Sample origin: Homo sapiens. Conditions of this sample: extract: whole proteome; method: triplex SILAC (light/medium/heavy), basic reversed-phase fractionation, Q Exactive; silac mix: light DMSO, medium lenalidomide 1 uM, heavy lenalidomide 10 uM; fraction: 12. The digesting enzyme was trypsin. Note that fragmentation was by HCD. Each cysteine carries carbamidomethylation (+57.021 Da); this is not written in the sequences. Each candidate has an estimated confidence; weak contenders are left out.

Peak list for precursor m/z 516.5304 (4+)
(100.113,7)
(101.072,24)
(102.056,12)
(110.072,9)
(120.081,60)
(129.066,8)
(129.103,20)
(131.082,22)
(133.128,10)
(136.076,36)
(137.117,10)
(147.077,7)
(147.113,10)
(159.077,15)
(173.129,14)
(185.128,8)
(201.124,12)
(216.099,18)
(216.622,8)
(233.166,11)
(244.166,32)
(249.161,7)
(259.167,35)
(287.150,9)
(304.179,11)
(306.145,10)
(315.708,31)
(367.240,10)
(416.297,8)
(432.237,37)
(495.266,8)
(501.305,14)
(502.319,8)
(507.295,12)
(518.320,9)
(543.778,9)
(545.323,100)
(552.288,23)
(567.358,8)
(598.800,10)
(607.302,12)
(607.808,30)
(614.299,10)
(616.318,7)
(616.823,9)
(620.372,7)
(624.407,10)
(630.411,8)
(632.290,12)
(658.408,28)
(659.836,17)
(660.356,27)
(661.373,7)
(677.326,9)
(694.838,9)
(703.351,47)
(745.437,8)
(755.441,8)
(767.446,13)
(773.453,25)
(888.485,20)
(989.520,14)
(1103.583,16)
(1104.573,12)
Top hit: FRQLLSSQNTDLDELRK
Reliability: 0.99
Monoisotopic mass: 2062.0807 Da | Intensity explained: 62% | Backbone bonds with an ion: 13 of 16 | Organism: Homo sapiens | Precursor neutral mass: 2062.092 Da
Assigned peaks: {"545.323": "b4+", "120.081": "imm. F", "703.351": "y12++", "432.237": "b3+", "607.808": "y10-NH3++", "658.408": "b5+", "660.356": "y5+", "773.453": "y6+", "101.072": "imm. Q", "552.288": "y9++", "129.103": "y1-H2O+", "888.485": "y7+", "216.099": "internal-SQ", "659.836": "y11++", "1103.583": "y9+", "173.129": "internal-LS-CO", "989.520": "y8+", "201.124": "internal-LS", "607.302": "y10-H2O++", "102.056": "imm. E", "304.179": "b2+", "147.113": "y1+", "543.778": "y9-NH3++", "616.823": "y10++ isotope", "694.838": "y12-NH3++", "287.150": "b2-NH3+", "216.622": "b3++", "495.266": "y8++", "755.441": "y6-H2O+", "630.411": "a5+", "416.297": "y3+", "745.437": "b6+", "616.318": "y10++"}